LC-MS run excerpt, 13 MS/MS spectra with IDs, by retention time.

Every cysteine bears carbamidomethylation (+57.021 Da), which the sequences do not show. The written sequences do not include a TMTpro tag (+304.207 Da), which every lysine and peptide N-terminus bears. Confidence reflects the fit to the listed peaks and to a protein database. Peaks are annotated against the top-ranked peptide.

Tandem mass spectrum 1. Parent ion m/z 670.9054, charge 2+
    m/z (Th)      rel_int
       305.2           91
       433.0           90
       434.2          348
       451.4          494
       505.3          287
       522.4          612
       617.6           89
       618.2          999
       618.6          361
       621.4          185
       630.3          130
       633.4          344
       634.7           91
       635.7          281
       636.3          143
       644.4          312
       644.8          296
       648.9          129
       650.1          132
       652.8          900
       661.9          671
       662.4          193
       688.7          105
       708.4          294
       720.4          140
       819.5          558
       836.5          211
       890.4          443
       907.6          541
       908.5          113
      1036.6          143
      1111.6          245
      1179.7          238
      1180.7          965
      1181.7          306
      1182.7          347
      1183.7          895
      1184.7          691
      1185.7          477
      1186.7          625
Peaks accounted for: b1 434.2, y1 451.4, b2 505.3, y2 522.4, y3 621.4, b3 633.4, precursor-H2O^2 661.9, y4 708.4, b4 720.4, b5 819.5, y5 836.5, b6 890.4, y6 907.6, y6+i 908.5
Best match: EAQSVAK, probability 99%
Mods: only the fixed ones; Source protein: non-specific serine/threonine protein kinase (KY5_4129c, A0A291QCC8)

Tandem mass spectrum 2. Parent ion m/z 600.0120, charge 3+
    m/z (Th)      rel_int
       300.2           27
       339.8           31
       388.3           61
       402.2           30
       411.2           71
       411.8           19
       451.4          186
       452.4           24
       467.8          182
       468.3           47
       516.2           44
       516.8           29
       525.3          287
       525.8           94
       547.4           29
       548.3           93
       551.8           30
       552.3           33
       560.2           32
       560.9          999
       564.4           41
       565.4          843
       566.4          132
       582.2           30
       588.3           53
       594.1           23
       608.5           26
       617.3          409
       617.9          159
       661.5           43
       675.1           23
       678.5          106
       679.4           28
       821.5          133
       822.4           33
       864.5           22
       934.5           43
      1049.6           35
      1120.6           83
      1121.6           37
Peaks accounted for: y3^2 339.8, b5-H2O^2 402.2, b5^2 411.2, y1 451.4, y1+i 452.4, b6^2 467.8, b7^2 525.3, y2-H2O 547.4, y2-NH3 548.3, b8-H2O^2 551.8, b8^2 560.9, y2 565.4, y2+i 566.4, precursor-H2O^3 594.1, b9-H2O^2 608.5, b9^2 617.3, y3-NH3 661.5, y3 678.5, y3+i 679.4, b5 821.5, b5+i 822.4, y5 864.5, b6 934.5, b7 1049.6, b8 1120.6, b8+i 1121.6
Best match: SVNSEIDAINK, probability 99%
Mods: only the fixed ones; Source protein: Solute-binding protein family 5 domain-containing protein (KY5_5282, A0A291QES0)

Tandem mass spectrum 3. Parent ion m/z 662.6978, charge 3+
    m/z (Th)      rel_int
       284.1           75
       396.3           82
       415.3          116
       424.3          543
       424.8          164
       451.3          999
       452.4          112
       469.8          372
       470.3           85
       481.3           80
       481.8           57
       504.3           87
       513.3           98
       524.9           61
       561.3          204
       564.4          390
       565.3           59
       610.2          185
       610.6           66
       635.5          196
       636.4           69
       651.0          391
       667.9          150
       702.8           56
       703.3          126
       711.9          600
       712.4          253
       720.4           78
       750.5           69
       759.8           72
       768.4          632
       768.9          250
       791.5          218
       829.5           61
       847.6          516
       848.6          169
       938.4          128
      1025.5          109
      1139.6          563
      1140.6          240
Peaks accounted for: b5^2 396.3, y5^2 424.3, y1 451.3, y1+i 452.4, b6^2 469.8, y6^2 481.3, b7-H2O^2 504.3, b7^2 513.3, y7^2 524.9, b8-H2O^2 561.3, y2 564.4, y2+i 565.3, y3 635.5, y3+i 636.4, b11-H2O^2 702.8, b11^2 711.9, b4 720.4, y4 750.5, b12^2 768.4, b5 791.5, y5-H2O 829.5, y5 847.6, y5+i 848.6, b6 938.4, b7 1025.5, b8 1139.6, b8+i 1140.6
Best match: TQGEAFSNPDALK, probability 99%
Mods: only the fixed ones; Source protein: PRC-barrel domain-containing protein (KY5_6535, A0A291QJC0)

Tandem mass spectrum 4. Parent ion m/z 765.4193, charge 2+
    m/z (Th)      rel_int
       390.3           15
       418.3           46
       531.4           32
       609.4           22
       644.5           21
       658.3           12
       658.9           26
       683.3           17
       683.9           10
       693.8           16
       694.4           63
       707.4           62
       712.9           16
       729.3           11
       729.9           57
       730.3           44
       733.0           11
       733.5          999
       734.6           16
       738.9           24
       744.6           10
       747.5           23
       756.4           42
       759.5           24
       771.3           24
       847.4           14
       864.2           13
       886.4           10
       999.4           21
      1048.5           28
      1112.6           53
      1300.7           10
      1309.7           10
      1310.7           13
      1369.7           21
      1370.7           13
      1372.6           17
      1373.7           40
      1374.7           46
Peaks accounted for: a1 390.3, b1 418.3, b2 531.4, b3 644.5, precursor-H2O^2 756.4, b4 759.5, y7 771.3, y9 999.4, y10 1112.6
Best match: IIIDTYGGM[+15.9949]AR, probability 90%
Mods: oxidation on M9; Source protein: S-adenosylmethionine synthase (metK, A0ABY3WMX8)

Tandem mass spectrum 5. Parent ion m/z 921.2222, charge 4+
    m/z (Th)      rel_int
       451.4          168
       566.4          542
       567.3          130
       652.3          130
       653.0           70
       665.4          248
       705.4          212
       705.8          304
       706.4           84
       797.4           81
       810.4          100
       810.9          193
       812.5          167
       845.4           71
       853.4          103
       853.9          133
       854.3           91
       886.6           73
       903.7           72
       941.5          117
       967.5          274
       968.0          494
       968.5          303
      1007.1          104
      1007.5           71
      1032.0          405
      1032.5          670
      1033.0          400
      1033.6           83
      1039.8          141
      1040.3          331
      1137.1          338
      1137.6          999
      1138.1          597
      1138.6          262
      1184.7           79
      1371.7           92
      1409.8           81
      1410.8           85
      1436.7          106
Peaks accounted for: y1 451.4, y2 566.4, y2+i 567.3, b10^2 652.3, y3 665.4, y11^2 705.4, b12^2 797.4, y13^2 810.9, y4 812.5, b13^2 853.9, y5 941.5, b15^2 968.0, b16^2 1032.5, b18^2 1137.1, y11 1409.8, y11+i 1410.8
Best match: QSGGHGQYAICEIEVEPLPGGSGIEFVDK, probability 90%
Mods: only the fixed ones; Source protein: Translation elongation factor G-related protein (KY5_1312, A0A291Q3J0)

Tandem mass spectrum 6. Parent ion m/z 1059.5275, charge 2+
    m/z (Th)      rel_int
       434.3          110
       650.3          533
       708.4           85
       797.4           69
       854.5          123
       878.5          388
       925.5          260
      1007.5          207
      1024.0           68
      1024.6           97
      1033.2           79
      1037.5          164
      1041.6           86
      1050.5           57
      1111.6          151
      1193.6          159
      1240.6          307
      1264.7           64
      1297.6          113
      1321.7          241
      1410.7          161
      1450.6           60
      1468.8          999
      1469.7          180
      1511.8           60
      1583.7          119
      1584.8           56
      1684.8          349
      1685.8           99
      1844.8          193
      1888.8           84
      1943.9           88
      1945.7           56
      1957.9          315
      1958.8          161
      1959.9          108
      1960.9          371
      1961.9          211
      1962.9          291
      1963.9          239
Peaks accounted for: b1 434.3, b3 650.3, y6 708.4, b4 797.4, b5 854.5, y8 878.5, b6 925.5, y9 1007.5, precursor-H2O^2 1050.5, b7 1111.6, y10 1193.6, b8 1240.6, y11 1264.7, b9 1297.6, y12 1321.7, b10 1410.7, y13-H2O 1450.6, y13 1468.8, y13+i 1469.7, b11 1511.8, y14 1583.7, y14+i 1584.8, y15 1684.8, y15+i 1685.8, b14 1844.8, b15 1943.9
Best match: ETDFGAWEGLTFGEVR, probability 99%
Mods: only the fixed ones; Source protein: Phosphoglycerate mutase family (KY5_2358c, A0A291Q780)

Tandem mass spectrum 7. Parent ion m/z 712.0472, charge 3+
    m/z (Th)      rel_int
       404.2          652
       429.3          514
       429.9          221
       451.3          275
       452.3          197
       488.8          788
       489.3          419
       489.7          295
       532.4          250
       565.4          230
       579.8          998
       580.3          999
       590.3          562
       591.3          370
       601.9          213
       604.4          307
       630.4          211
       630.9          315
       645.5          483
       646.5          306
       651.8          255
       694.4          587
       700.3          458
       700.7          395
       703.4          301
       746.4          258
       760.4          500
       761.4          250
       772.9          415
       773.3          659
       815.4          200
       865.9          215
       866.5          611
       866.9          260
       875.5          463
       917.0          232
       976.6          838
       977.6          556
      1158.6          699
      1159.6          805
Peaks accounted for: y3 404.2, b2 532.4, y9^2 579.8, y4 590.3, y10^2 630.4, b3 645.5, y5 703.4, b4 746.4, y6 760.4, y6+i 761.4, b11^2 773.3, b12^2 865.9, b5 875.5, b6 976.6, b6+i 977.6, y9 1158.6
Best match: NLLTETPDWGLWTQR, probability 99%
Mods: only the fixed ones; Source protein: Uncharacterized protein (KY5_7302c, A0A291QKG9)

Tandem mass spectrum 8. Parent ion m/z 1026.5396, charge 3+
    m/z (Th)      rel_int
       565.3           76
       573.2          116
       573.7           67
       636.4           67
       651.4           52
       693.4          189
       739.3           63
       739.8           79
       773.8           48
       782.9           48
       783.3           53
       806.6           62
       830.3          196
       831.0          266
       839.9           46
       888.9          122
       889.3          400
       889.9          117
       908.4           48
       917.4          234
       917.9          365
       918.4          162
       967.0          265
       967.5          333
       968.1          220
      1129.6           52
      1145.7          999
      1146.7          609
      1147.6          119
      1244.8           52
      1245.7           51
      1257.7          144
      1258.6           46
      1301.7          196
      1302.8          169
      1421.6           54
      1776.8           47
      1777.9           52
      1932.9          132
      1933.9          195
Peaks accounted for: y8^2 573.2, y3 636.4, y10^2 651.4, y4 693.4, b10^2 739.3, b11-H2O^2 773.8, b11^2 782.9, y5 806.6, b12-H2O^2 830.3, b13^2 889.3, b14-H2O^2 908.4, b14^2 917.9, b15^2 967.5, y8 1145.7, y8+i 1146.7, y9 1244.8, y9+i 1245.7, y10 1301.7, y10+i 1302.8, b13 1776.8, b13+i 1777.9, b15 1932.9, b15+i 1933.9
Best match: NYDGSWTEYGSLVGVPIELGANK, probability 90%
Mods: only the fixed ones

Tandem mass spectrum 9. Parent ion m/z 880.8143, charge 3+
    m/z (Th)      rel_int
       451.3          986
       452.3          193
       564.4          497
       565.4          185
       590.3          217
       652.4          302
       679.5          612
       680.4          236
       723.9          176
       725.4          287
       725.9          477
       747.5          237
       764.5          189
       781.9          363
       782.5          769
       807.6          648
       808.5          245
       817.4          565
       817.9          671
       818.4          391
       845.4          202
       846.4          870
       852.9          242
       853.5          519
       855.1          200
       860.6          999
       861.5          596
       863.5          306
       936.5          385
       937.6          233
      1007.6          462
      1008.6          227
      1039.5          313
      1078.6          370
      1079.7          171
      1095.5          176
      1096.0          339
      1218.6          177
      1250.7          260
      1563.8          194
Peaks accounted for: y1 451.3, y1+i 452.3, y2 564.4, y2+i 565.4, y3 679.5, y3+i 680.4, b10^2 725.4, b4 747.5, b11^2 781.9, y4 807.6, y4+i 808.5, b12^2 817.9, b13^2 852.9, b5 860.6, b5+i 861.5, y5 936.5, y5+i 937.6, y6 1007.6, y6+i 1008.6, b16^2 1039.5, y7 1078.6, y7+i 1079.7, b17^2 1096.0
Best match: EIAELPESFEIAAEQDLK, probability 99%
Mods: only the fixed ones; Source protein: Carrier domain-containing protein (KY5_4560c, A0A291QDB8)

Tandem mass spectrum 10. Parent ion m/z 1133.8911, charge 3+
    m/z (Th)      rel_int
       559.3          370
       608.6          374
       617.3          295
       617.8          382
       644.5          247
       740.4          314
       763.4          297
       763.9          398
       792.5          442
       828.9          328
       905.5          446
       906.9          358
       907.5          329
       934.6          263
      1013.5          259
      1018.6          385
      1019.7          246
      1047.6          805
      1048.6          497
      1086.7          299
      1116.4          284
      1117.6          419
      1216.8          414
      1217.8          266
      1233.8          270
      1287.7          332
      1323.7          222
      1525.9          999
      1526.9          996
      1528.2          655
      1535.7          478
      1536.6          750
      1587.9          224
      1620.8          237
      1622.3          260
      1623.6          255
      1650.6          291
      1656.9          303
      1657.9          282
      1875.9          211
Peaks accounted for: b8^2 617.3, y7 740.4, b6 934.6, b7 1047.6, b7+i 1048.6, b8 or y22^2 1233.8, y12 1323.7, b25^2 1528.2, y14 1535.7
Best match: LVNSSELWFVLSANPDGYDFTHAADGNR, probability 90%
Mods: only the fixed ones; Source protein: Zinc carboxypeptidase (KY5_1872c, A0A291Q522)

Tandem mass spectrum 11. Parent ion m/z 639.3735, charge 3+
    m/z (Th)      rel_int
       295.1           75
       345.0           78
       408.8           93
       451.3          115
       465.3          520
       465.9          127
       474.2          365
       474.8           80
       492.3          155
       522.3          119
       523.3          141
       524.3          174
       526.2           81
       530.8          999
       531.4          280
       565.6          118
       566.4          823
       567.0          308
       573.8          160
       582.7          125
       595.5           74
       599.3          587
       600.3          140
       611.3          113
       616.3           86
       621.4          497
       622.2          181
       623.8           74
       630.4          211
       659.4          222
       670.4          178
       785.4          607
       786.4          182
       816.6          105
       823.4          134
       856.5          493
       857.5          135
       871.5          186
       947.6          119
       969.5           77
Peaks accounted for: b7^2 530.8, b8^2 566.4, y5 599.3, y5+i 600.3, b9^2 623.8, b10^2 659.4, y6 670.4, y7 785.4, y7+i 786.4, b5-H2O 816.6, y8 856.5, y8+i 857.5, b14^2 871.5, b6 947.6, y9 969.5
Best match: ETVLSLLADAPDLVR, probability 90%
Mods: only the fixed ones; Source protein: ferredoxin--NADP(+) reductase (KY5_0953, A0A291Q2J9)

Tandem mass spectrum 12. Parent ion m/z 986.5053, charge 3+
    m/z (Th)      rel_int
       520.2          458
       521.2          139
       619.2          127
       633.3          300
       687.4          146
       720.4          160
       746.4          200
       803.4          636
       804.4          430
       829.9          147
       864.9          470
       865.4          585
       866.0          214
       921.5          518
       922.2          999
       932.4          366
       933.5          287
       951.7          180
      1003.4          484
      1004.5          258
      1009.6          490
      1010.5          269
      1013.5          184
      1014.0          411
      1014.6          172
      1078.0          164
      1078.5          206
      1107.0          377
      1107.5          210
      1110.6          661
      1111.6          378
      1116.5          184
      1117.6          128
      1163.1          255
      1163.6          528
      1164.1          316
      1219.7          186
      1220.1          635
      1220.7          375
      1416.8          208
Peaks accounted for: y4 520.2, y4+i 521.2, y5 633.3, y6 746.4, y7 803.4, b12^2 829.9, b13^2 865.4, b14^2 921.5, y8 932.4, y9 1003.4, y9+i 1004.5, b6 1009.6, b6+i 1010.5, b16^2 1013.5, b17^2 1078.5, b18^2 1107.0, b7 1110.6, b7+i 1111.6, y10 1116.5, y10+i 1117.6, b19^2 1163.1, b20^2 1219.7
Best match: VDYLDVTPSYAEALIAEGLLDDDR, probability 90%
Mods: only the fixed ones; Source protein: Siderophore biosynthesis non-ribosomal peptide synthetase modules (KY5_3423, A0A291Q9R1)

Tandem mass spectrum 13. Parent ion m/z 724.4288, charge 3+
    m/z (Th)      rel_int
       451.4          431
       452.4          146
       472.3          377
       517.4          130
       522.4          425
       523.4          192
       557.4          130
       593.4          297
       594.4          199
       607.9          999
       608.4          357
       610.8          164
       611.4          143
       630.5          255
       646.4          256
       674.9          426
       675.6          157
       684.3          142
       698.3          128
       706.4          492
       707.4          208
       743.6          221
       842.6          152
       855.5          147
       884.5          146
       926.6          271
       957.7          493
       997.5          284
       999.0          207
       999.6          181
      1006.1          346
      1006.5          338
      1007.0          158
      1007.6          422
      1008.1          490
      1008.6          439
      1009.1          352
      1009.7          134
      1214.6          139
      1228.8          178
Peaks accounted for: y8^2 472.3, b2 or y4 517.4, b8^2 557.4, y11^2 607.9, b3 630.5, y6-NH3 684.3, b4 743.6, b5 842.6, y16^2 884.5, b6 957.7, b16^2 999.0, y11 1214.6, b9 1228.8
Best match: VLLLVDGVDELLAGERR, probability 99%
Mods: only the fixed ones; Source protein: NACHT domain-containing protein (KY5_5714c, A0A291QGJ9)

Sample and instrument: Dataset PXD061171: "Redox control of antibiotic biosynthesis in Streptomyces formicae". The material is from Streptomyces formicae. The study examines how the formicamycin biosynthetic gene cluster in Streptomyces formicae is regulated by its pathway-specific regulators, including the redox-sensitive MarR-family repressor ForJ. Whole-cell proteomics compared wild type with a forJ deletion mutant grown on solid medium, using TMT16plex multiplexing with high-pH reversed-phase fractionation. Sample details: material: whole-cell biomass; medium: SFM agar; time: 5 days growth. The protease used was trypsin. Measured on Orbitrap Eclipse (CID). Low-resolution MS/MS; allow 0.5 m/z on fragment masses.